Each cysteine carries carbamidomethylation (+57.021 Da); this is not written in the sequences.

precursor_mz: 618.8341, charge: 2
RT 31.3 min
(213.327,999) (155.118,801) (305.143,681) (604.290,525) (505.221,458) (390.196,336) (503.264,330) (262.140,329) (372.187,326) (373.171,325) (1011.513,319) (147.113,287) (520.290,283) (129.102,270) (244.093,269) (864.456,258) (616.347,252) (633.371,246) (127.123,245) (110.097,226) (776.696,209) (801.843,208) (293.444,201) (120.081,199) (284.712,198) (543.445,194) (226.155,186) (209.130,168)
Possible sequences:
* (+26.02)-KAFFIVDQDK | 0.90
Matched intensity: 69%; Bond coverage: 9 of 9; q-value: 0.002; Measured neutral mass: 1235.654 Da; Order taken from the database: none
Fragment annotation:
(213.327,999) [?] (155.118,801) [b1] (305.143,681) [?] (604.290,525) [y5] (505.221,458) [y4] (390.196,336) [y3] (503.264,330) [b4-NH3] (262.140,329) [y2] (372.187,326) [y3-H2O] (373.171,325) [y3-NH3] (1011.513,319) [y8] (147.113,287) [y1] (520.290,283) [b4] (129.102,270) [y1-H2O] (244.093,269) [int DQ] (864.456,258) [y7] (616.347,252) [b5-NH3] (633.371,246) [b5] (127.123,245) [a1] (110.097,226) [?] (776.696,209) [?] (801.843,208) [?] (293.444,201) [?] (120.081,199) [immonium F] (284.712,198) [?] (543.445,194) [?] (226.155,186) [b2] (209.130,168) [b2-NH3]

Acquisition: Species in the dataset: Gasterosteus aculeatus and Schistocephalus solidus. Sample details: setting: wild-caught, freshwater lake. The digestion used trypsin. Spectrometer: Q Exactive HF-X.